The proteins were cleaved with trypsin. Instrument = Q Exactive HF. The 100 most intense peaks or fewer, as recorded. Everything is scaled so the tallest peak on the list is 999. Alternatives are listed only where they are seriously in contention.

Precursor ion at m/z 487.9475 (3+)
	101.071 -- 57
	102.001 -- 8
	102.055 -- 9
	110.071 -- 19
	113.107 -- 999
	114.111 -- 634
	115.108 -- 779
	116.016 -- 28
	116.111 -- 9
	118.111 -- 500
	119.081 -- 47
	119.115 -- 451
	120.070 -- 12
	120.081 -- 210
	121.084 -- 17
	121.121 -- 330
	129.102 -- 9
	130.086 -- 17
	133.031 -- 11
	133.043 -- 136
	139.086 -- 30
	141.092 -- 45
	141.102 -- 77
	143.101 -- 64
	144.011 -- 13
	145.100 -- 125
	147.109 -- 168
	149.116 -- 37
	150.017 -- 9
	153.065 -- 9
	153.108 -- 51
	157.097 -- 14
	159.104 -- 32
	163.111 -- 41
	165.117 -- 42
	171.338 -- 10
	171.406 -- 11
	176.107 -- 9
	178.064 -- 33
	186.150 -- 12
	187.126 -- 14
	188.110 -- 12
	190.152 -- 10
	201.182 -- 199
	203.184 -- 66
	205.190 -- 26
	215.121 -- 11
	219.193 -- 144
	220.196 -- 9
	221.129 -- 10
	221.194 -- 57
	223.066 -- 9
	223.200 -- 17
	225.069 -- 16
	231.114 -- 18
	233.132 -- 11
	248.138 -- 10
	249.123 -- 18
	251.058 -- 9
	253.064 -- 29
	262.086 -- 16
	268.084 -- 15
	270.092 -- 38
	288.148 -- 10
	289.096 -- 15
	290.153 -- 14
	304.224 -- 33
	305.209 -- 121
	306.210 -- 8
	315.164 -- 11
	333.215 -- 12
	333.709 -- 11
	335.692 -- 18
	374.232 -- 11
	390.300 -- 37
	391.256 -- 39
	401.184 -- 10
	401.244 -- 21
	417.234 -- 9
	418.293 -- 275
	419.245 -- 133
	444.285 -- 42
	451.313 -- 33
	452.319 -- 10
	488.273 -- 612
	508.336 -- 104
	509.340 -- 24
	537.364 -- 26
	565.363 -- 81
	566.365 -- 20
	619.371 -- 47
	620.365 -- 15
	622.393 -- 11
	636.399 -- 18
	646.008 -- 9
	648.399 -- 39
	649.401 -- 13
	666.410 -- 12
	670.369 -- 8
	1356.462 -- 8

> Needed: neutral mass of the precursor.
1460.821 Da, found by subtracting 1.00728 from the m/z and multiplying the difference by 3.

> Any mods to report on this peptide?
Yes, this peptide has an iTRAQ 8-plex tag on the N-terminus, carbamidomethylation on C4 and an iTRAQ 8-plex tag on K7.

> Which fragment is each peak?
y1 451.31, y2 508.34, y3 636.40, b1 418.29, b2 565.36, b3 666.41, y3-NH3 619.37, b3-H2O 648.40, a1 390.30, a2 537.36, Imm-Q 101.07, Imm-C(cam) 133.04, cleaved tag 305.21, reporter ion 113.11, reporter ion 114.11, reporter ion 115.11, reporter ion 116.11, reporter ion 118.11, reporter ion 119.12, reporter ion 121.12, cleaved tag isotope 306.21, y1 isotope 452.32, y2 isotope 509.34, b2 isotope 566.37, b3-H2O isotope 649.40

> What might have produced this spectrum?
[iTRAQ8plex]-IFTC[Carbamidomethyl]QGK[iTRAQ8plex] [98%]